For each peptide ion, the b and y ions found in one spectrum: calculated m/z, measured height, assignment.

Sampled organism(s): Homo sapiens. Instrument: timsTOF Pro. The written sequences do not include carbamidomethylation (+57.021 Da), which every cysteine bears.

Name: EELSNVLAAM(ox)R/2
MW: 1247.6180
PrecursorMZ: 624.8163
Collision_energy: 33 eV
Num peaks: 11
393.1915 80 y3
459.2086 70 b4
464.2286 72 y4
573.2515 89 b5
577.3126 66 y5
672.3199 56 b6
676.3810 100 y6
785.4039 62 b7
790.4240 98 y7
877.4560 42 y8
990.5401 35 y9

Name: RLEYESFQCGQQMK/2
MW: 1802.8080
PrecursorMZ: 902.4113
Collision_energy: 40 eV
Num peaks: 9
399.2350 100 b3
406.2119 72 y3
562.2984 51 b4
691.3409 53 b5
778.3730 22 b6
925.4414 88 b7
1053.5000 75 b8
1113.4816 53 y9
1398.6107 52 b11

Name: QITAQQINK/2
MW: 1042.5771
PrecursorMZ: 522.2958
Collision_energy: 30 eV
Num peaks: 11
242.1499 87 b2
261.1557 100 y2
343.1976 41 b3
374.2398 60 y3
502.2984 80 y4
542.2933 72 b5
630.3569 57 y5
701.3940 85 y6
802.4418 99 y7
897.4789 8 b8
915.5258 32 y8

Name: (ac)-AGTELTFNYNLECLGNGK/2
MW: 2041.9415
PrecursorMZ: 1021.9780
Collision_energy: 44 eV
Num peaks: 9
615.2985 57 b6
777.3560 45 y7
890.4400 69 y8
1004.4830 62 y9
1039.4731 52 b9
1153.5160 100 b10
1167.5463 84 y10
1266.6001 92 b11
1428.6576 90 y12

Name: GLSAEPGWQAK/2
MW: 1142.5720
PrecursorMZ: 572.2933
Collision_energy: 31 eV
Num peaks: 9
258.1448 33 b3
329.1819 42 b4
458.2245 20 b5
532.2878 13 y4
589.3093 18 y5
686.3621 100 y6
815.4046 36 y7
886.4418 19 y8
973.4738 29 y9

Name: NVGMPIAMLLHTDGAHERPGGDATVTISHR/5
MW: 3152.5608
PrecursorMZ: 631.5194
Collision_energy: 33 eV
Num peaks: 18
214.1186 63 b2
271.1401 100 b3
399.2099 44 y3
512.2939 81 y4
613.3416 87 y5
697.3520 70 b13 2+
712.4100 33 y6
725.8627 19 b14 2+
761.3812 44 b15 2+
852.4323 57 y16 2+
880.9430 48 y17 2+
884.4948 61 y8
938.4564 39 y18 2+
972.4825 49 b18 2+
988.9803 43 y19 2+
1021.0090 43 b19 2+
1057.5098 80 y20 2+
1170.5938 55 y22 2+

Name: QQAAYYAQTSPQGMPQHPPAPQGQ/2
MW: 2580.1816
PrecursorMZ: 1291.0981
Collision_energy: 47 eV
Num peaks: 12
328.1616 73 b3
429.2092 79 y4
694.3519 73 y7
725.3253 61 b6
796.3624 48 b7
924.4210 46 b8
1025.4688 62 b9
1056.5221 74 y10
1112.5007 21 b10
1187.5626 27 y11
1394.6335 42 b13
1525.6740 100 b14

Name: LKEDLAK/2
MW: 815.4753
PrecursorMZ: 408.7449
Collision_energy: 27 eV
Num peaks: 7
218.1499 67 y2
331.2340 100 y3
446.2609 44 y4
486.2558 38 b4
575.3035 68 y5
599.3399 25 b5
703.3985 96 y6